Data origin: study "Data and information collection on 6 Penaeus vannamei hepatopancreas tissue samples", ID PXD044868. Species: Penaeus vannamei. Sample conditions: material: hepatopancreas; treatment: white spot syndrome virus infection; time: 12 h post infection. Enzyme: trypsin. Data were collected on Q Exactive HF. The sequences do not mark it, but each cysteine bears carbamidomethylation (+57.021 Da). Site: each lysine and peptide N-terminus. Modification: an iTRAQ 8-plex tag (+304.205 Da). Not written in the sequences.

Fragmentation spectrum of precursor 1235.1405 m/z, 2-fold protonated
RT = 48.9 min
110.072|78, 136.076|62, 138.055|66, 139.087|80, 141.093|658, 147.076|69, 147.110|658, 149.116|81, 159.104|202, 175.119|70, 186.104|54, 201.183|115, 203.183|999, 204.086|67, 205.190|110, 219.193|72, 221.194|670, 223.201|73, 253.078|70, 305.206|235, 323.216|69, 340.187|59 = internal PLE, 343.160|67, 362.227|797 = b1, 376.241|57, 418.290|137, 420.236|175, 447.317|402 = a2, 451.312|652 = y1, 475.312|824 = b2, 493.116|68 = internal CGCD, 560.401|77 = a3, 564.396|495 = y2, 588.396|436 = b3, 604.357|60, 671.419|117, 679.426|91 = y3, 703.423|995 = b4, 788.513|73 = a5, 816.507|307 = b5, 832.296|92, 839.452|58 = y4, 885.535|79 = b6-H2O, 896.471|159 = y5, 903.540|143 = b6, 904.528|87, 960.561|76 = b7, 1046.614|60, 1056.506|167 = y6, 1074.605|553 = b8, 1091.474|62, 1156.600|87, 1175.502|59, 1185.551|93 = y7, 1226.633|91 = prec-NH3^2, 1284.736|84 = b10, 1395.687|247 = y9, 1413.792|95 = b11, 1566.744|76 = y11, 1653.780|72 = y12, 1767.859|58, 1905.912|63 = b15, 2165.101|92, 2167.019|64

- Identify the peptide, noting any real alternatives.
  GIIDLSGNPLECGCDLK
Confidence in the match: 0.99

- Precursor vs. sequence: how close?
  With a calculated m/z of 1235.1505, the error comes to -8.1 ppm.

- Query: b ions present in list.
  b1, b2, b3, b4, b5, b6, b7, b8, b10, b11 and b15.

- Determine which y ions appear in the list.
  y1, y2, y3, y4, y5, y6, y7, y9, y11 and y12.